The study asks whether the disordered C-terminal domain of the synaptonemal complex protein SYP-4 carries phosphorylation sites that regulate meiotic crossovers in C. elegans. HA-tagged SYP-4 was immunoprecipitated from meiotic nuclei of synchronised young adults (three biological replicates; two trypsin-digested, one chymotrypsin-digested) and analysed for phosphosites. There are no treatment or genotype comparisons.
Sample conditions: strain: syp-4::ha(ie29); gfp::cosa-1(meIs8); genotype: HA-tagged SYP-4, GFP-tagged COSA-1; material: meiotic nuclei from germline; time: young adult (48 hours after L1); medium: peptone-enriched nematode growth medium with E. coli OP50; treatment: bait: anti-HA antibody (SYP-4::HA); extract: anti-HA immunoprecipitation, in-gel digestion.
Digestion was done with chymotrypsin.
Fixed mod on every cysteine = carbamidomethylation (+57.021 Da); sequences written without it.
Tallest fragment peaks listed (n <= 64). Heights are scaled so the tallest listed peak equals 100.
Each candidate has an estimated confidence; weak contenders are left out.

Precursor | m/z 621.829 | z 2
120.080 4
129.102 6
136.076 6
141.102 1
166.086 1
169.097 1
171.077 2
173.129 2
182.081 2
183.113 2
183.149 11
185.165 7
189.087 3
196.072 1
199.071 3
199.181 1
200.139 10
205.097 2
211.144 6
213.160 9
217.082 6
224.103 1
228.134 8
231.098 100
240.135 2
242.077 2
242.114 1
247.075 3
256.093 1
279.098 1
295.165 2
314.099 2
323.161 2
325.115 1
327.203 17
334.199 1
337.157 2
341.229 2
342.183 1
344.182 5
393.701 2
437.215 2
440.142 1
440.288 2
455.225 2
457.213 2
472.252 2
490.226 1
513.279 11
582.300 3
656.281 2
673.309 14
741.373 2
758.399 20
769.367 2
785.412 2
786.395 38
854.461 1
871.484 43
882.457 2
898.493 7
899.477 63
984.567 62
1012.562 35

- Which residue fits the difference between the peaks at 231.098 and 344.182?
  A residue mass of 113.084, that of leucine or isoleucine (L/I), matches the observed gap of 113.084.

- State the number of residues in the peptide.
  11 amino acid residues.

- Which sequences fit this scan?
  1. LARGDCLIIPD [0.99]

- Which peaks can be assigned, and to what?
  y2 at 231.098 | b8 at 899.477 | a9 at 984.567 | a8 at 871.484 | b7 at 786.395 | b9 at 1012.562 | a7 at 758.399 | b6 at 673.309 | int. IP-CO at 183.149 | b5 at 513.279 | int. IP at 211.144 | y3 at 344.182 | b7-NH3 at 769.367 | b6 2+ at 337.157 | b7 2+ at 393.701 | b8-NH3 at 882.457 | b3 at 341.229 | b6-NH3 at 656.281

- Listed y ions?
  y2 and y3.

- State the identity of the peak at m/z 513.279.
  The peak at m/z 513.279 is assigned to b5, which represents the first 5 residues (LARGD), charge 1+.